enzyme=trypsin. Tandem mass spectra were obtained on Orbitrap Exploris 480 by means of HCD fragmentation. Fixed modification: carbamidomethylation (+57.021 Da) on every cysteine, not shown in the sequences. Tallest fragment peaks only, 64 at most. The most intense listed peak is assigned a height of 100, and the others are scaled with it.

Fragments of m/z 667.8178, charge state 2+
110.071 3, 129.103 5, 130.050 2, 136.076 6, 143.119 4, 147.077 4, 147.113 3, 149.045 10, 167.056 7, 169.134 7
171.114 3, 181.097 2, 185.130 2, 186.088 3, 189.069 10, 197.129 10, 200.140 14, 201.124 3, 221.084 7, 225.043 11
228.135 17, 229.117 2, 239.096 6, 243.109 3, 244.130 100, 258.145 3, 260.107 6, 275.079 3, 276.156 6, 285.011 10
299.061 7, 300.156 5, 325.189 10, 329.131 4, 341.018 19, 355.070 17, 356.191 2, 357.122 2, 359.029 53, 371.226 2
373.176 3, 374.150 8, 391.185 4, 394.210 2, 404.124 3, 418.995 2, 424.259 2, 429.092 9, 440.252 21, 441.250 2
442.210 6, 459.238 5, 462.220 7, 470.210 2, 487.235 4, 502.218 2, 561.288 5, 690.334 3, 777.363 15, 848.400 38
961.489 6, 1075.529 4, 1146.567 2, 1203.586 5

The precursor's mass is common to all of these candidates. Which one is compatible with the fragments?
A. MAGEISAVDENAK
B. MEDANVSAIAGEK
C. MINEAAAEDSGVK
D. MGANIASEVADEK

Choice D (MGANIASEVADEK).

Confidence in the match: 99%
Peak labels: 147.113: y1 +K, 276.156: y2 +E, 391.185: y3 +D, 462.220: y4 +A, 561.288: y5 +V, 690.334: y6 +E, 777.363: y7 +S, 848.400: y8 +A, 961.489: y9 +I, 1075.529: y10 +N, 1146.567: y11 +A, 1203.586: y12 +G, 189.069: b2 +MG, 260.107: b3 +A, 374.150: b4 +N, 487.235: b5 +I, 129.103: y1-H2O, 258.145: y2-H2O, 373.176: y3-H2O, 357.122: b4-NH3, 470.210: b5-NH3, 459.238: a5, 243.109: int GAN, 300.156: int EVA, 356.191: int GANI